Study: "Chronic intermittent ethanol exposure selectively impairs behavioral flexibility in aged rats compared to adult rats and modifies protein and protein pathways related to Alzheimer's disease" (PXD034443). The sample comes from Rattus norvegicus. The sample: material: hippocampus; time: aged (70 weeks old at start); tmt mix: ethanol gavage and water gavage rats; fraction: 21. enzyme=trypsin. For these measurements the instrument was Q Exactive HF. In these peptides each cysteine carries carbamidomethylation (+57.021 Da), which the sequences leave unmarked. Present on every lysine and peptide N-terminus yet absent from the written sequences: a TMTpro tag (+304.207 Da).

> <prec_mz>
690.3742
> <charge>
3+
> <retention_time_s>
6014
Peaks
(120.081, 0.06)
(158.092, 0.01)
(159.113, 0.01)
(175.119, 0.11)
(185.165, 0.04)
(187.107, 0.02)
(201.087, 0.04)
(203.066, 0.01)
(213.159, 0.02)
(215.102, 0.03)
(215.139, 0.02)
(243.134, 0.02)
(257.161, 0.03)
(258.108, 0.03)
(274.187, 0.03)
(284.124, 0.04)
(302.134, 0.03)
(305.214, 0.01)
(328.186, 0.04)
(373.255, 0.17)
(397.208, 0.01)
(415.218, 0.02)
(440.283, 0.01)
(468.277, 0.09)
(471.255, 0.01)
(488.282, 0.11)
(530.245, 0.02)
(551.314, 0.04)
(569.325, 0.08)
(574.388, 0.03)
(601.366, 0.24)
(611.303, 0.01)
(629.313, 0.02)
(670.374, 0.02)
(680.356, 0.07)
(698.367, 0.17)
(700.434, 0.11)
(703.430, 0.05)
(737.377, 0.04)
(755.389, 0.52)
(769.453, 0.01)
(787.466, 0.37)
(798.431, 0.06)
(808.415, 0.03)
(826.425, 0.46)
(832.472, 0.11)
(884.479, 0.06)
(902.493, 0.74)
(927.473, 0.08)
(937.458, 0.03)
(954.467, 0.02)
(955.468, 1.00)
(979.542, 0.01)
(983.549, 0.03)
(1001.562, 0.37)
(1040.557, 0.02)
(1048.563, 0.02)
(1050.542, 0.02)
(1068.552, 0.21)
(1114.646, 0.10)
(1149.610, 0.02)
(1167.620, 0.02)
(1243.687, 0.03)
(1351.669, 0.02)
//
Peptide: YTEGAELVDSVLDVVR - 99%
Monoisotopic mass: 2068.1013 Da
Precursor error: -0.3 ppm
Matched intensity: 94%
Specificity: one end was not made by the enzyme
Identified fragments: {"y(1)-NH3": 158.092, "internal SV-CO": 159.113, "y(1)": 175.119, "internal LV-CO": 185.165, "internal SV": 187.107, "internal AE": 201.087, "internal DS": 203.066, "internal LV": 213.159, "internal VD": 215.102, "internal EL-CO": 215.139, "internal EL": 243.134, "y(2)-NH3": 257.161, "internal EGA": 258.108, "y(2)": 274.187, "internal VDS-H2O": 284.124, "internal VDS": 302.134, "cleaved tag": 305.214, "internal LVD": 328.186, "y(3)": 373.255, "internal LVDS": 415.218, "a(1)": 440.283, "b(1)": 468.277, "y(4)-NH3": 471.255, "y(4)": 488.282, "b(2)-H2O": 551.314, "b(2)": 569.325, "y(5)": 601.366, "a(3)": 670.374, "b(3)-H2O": 680.356, "b(3)": 698.367, "y(6)": 700.434, "b(4)-H2O": 737.377, "b(4)": 755.389, "y(7)-H2O": 769.453, "y(7)": 787.466, "a(5)": 798.431, "b(5)-H2O": 808.415, "b(5)": 826.425, "y(8)-H2O": 884.479, "y(8)": 902.493, "a(6)": 927.473, "b(6)-H2O": 937.458, "b(6)": 955.468, "y(9)-H2O": 983.549, "y(9)": 1001.562, "a(7)": 1040.557, "b(7)-H2O": 1050.542, "b(7)": 1068.552, "y(10)": 1114.646, "b(8)-H2O": 1149.610, "b(8)": 1167.620, "y(11)": 1243.687, "b(10)-H2O": 1351.669}